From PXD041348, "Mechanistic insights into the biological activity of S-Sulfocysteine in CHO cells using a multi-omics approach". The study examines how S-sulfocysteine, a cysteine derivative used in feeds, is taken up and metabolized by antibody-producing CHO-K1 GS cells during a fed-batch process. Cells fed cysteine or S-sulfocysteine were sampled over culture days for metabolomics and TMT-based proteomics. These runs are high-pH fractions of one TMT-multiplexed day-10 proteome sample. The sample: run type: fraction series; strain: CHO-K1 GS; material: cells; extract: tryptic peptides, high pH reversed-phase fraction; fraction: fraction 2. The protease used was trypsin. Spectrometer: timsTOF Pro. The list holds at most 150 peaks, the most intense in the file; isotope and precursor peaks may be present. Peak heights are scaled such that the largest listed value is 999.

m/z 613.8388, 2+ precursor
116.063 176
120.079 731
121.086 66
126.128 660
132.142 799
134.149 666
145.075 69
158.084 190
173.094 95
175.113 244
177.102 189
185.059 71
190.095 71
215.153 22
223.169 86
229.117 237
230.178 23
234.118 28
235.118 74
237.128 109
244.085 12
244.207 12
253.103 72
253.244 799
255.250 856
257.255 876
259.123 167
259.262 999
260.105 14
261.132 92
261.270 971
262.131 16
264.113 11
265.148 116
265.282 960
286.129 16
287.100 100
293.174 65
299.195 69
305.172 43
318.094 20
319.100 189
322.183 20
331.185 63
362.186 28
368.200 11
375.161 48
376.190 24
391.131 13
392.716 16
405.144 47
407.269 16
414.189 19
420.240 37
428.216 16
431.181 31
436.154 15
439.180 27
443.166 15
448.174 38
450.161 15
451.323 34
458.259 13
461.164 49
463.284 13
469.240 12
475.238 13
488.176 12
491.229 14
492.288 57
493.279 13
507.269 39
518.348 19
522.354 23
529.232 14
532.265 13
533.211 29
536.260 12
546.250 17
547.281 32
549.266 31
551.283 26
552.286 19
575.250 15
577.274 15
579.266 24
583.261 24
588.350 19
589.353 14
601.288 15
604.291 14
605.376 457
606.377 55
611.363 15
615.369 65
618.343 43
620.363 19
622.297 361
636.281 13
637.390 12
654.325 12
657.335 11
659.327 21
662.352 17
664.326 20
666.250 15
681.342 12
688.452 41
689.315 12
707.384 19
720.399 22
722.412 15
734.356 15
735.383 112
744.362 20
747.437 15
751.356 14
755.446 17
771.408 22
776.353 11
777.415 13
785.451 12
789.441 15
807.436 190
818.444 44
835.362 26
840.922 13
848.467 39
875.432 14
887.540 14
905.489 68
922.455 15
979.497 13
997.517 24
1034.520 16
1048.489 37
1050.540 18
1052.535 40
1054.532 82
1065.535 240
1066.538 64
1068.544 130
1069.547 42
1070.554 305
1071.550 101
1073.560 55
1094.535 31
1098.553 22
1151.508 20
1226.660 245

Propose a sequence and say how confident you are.
1. [+304.2071]-DSDIIGFR (confidence 99%)

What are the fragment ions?
y2 at 322.183, y4 at 492.288, y5 at 605.376, y6 at 720.399, y7 at 807.436, b1 at 420.240, b2 at 507.269, b3 at 622.297, b4 at 735.383, b5 at 848.467, b6 at 905.489, y3-NH3 at 362.186, y5-NH3 at 588.350, b3-H2O at 604.291, a4 at 707.384, p at 1226.660, F immonium at 120.079, reporter ion at 126.128, reporter ion at 132.142, reporter ion at 134.149, y5-NH3 iso1 at 589.353, y5 iso1 at 606.377

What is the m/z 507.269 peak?
m/z 507.269: b2, the first 2 residues (DS), charge 1+.

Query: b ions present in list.
b1, b2, b3, b4, b5 and b6.

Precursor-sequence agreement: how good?
The expected m/z is 613.8386, making the error +0.2 ppm.

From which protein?
Vacuolar protein sorting 13C (A0A8C2M076), residues 1072 to 1079 (other genes whose proteins hold it: 1).